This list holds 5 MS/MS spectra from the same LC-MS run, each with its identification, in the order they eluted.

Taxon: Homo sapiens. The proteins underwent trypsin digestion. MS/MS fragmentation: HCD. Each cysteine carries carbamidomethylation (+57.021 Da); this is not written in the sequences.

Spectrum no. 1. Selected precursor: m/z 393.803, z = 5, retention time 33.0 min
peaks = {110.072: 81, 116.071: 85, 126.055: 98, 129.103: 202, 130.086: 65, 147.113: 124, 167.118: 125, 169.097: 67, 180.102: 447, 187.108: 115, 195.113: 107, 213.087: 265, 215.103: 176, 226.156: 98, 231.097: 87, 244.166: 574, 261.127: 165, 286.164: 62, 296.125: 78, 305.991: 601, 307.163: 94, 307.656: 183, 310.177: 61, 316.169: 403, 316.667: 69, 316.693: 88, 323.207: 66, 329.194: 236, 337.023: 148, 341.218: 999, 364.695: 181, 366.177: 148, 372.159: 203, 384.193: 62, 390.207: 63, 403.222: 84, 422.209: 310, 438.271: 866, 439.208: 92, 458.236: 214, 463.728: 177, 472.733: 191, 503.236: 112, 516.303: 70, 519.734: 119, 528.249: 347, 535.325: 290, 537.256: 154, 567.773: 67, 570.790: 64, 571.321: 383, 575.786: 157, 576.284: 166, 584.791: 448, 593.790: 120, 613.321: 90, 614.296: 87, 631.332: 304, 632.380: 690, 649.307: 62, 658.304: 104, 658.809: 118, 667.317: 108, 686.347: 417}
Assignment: KHHLDPDTELM(ox)PPPPPK (very high)
Modifications: oxidation on M11 | Theoretical neutral mass: 1963.9826 Da
Marked peaks: 147.113 -> y1; 244.166 -> y2; 341.218 -> y3; 438.271 -> y4; 535.325 -> y5; 632.380 -> y6; 316.693 -> y6(2+); 390.207 -> y7(2+); 403.222 -> b3; 516.303 -> b4; 631.332 -> b5; 316.169 -> b5(2+); 364.695 -> b6(2+); 422.209 -> b7(2+); 472.733 -> b8(2+); 537.256 -> b9(2+); 593.790 -> b10(2+); 667.317 -> b11(2+); 129.103 -> y1-H2O; 130.086 -> y1-NH3; 226.156 -> y2-H2O; 323.207 -> y3-H2O; 613.321 -> b5-H2O; 307.163 -> b5-H2O(2+); 307.656 -> b5-NH3(2+); 463.728 -> b8-H2O(2+); 528.249 -> b9-H2O(2+); 584.791 -> b10-H2O(2+); 658.304 -> b11-H2O(2+); 167.118 -> int PP-CO; 195.113 -> int PP; 213.087 -> int DP; 231.097 -> int TE; 261.127 -> int LM(ox); 366.177 -> int HLD; 503.236 -> int HHLD; 110.072 -> immonium H; 658.809 -> b11-H2O(2+) M+1

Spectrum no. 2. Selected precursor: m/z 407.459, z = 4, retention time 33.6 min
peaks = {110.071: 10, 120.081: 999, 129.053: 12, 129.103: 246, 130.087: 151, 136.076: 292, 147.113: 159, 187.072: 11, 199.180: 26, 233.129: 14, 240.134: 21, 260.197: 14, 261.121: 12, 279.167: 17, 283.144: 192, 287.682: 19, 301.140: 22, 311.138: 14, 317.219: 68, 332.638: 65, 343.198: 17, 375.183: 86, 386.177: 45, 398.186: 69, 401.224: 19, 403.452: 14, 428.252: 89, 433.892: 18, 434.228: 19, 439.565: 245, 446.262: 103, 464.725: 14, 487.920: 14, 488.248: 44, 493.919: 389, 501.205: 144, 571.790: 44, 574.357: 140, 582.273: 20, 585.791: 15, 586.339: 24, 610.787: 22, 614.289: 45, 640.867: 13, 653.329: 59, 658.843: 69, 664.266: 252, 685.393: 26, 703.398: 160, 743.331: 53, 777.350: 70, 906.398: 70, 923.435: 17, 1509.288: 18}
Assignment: FYDRNDIEKEGIK (very high)
Modifications: none | Theoretical neutral mass: 1625.8049 Da
Marked peaks: 147.113 -> y1; 260.197 -> y2; 317.219 -> y3; 446.262 -> y4; 574.357 -> y5; 287.682 -> y5(2+); 703.398 -> y6; 401.224 -> y10(3+); 658.843 -> y11(2+); 439.565 -> y11(3+); 493.919 -> y12(3+); 311.138 -> b2; 582.273 -> b4; 129.103 -> y1-H2O; 130.087 -> y1-NH3; 428.252 -> y4-H2O; 279.167 -> y5-NH3(2+); 685.393 -> y6-H2O; 343.198 -> y6-H2O(2+); 283.144 -> a2; 187.072 -> int EG; 386.177 -> int DRN; 501.205 -> int DRND; 120.081 -> immonium F; 136.076 -> immonium Y

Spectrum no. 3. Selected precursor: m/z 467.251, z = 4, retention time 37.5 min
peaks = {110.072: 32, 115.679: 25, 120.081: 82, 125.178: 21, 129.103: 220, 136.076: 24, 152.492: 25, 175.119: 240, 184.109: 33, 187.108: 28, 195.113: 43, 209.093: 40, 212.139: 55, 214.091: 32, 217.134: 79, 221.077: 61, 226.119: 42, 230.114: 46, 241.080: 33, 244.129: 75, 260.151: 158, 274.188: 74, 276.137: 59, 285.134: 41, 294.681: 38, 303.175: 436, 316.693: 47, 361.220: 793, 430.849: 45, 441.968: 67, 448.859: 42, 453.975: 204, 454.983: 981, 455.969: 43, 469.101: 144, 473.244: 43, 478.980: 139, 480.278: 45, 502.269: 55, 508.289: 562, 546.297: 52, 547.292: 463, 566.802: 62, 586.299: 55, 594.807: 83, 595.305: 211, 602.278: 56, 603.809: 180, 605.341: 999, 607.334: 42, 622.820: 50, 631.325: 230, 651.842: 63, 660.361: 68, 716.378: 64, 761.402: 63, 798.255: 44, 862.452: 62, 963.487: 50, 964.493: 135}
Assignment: M(ox)KTGLIDKTQEPFSVR (very high)
Modifications: oxidation on M1 | Theoretical neutral mass: 1864.9717 Da
Marked peaks: 175.119 -> y1; 274.188 -> y2; 361.220 -> y3; 508.289 -> y4; 605.341 -> y5; 303.175 -> y5(2+); 963.487 -> y8; 546.297 -> y9(2+); 603.809 -> y10(2+); 276.137 -> b2; 547.292 -> b5; 566.802 -> b10(2+); 631.325 -> b11(2+); 716.378 -> y6-H2O; 473.244 -> y8-H2O(2+); 594.807 -> y10-H2O(2+); 651.842 -> y11-NH3(2+); 212.139 -> b2-CH4SO; 209.093 -> b4-NH3(2+); 622.820 -> b11-NH3(2+); 187.108 -> int SV; 230.114 -> int TQ; 244.129 -> int DK; 120.081 -> immonium F

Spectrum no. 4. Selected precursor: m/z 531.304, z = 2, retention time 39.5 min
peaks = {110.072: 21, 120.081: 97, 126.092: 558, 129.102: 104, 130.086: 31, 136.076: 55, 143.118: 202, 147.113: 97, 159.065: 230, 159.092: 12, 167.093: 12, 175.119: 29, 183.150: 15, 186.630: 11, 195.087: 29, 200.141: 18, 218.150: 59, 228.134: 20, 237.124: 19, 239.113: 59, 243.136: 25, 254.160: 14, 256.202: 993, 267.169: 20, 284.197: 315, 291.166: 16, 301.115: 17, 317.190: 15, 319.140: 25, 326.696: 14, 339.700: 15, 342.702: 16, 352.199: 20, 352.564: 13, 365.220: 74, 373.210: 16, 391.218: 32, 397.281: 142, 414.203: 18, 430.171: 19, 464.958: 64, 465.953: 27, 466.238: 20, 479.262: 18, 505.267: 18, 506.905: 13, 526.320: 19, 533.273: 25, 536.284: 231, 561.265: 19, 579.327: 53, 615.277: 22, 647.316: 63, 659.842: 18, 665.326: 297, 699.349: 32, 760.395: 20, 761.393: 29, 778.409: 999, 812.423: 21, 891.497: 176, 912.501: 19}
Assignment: (ac)-KLLEGNFAK (high) / K(ac)LLEGNFAK (very low)
Modifications: acetylation on the N-terminus | Theoretical neutral mass: 1060.5917 Da
Marked peaks for the first candidate: 147.113 -> y1; 218.150 -> y2; 365.220 -> y3; 479.262 -> y4; 536.284 -> y5; 665.326 -> y6; 778.409 -> y7; 891.497 -> y8; 284.197 -> b2; 397.281 -> b3; 526.320 -> b4; 129.102 -> y1-H2O; 130.086 -> y1-NH3; 200.141 -> y2-H2O; 647.316 -> y6-H2O; 760.395 -> y7-H2O; 267.169 -> b2-NH3; 143.118 -> a1; 256.202 -> a2; 243.136 -> int LE; 301.115 -> int EGN; 319.140 -> int GNF; 120.081 -> immonium F

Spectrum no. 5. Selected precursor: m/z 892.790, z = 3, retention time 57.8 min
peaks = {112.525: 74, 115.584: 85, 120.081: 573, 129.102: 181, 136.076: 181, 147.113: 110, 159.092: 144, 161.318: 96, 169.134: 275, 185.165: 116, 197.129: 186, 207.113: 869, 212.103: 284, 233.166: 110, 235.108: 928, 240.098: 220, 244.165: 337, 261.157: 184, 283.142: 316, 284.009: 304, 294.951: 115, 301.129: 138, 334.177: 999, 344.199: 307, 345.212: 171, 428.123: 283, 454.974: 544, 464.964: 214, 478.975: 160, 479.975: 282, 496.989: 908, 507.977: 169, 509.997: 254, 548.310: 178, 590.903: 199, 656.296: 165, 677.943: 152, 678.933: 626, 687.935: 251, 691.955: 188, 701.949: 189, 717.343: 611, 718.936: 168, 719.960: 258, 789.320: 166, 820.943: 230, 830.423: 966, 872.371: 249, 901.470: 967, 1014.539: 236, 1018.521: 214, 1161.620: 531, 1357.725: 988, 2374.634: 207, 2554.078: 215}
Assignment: AYVITGMWNPNAPVFLALNEETPK at M+1 (high)
Modifications: none | Theoretical neutral mass: 2674.3465 Da
Marked peaks: 147.113 -> y1; 244.165 -> y2; 345.212 -> y3; 717.343 -> y6; 830.423 -> y7; 901.470 -> y8; 1014.539 -> y9; 1161.620 -> y10; 1357.725 -> y12; 235.108 -> b2; 334.177 -> b3; 548.310 -> b5; 129.102 -> y1-H2O; 207.113 -> a2; 169.134 -> int PV-CO; 197.129 -> int PV; 212.103 -> int NP; 283.142 -> int PNA; 301.129 -> int WN; 344.199 -> int PVF; 120.081 -> immonium F; 136.076 -> immonium Y; 159.092 -> immonium W